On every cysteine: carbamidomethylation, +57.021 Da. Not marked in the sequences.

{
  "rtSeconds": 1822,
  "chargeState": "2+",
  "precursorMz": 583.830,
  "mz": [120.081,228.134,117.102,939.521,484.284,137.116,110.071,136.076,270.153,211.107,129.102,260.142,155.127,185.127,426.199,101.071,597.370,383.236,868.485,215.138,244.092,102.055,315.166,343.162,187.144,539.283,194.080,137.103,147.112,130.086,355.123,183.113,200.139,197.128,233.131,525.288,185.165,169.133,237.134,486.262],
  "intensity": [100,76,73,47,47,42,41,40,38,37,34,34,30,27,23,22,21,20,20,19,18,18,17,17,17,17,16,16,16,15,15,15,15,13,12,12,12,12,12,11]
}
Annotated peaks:
155.13  y1
270.15  y2
383.24  y3
484.28  y4
597.37  y5
868.49  y8
939.52  y9
228.13  b2
137.12  y1-18
525.29  y10-18(2+)
211.11  b2-17
200.14  a2
244.09  AGD internal
343.16  AGDV internal
101.07  immonium Q
Shortlist:
1) VQAGDVITIDK(+8.01) (prob. 99%)
Mods: a heavy SILAC label on K11
Neutral mass: 1165.645 Da
Stretches of unproven order: V1-Q2, G4-V6

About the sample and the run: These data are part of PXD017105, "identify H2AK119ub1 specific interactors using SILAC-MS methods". Sample from Homo sapiens. Experimental condition: strain: HEK293T; material: nuclear extract pull-down; extract: mononucleosome pull-down, in-gel digest; bait: H2AK119ub1 mononucleosome and unmodified H2A mononucleosome mixed. Protease for the digest: trypsin. These are HCD spectra acquired on Q Exactive.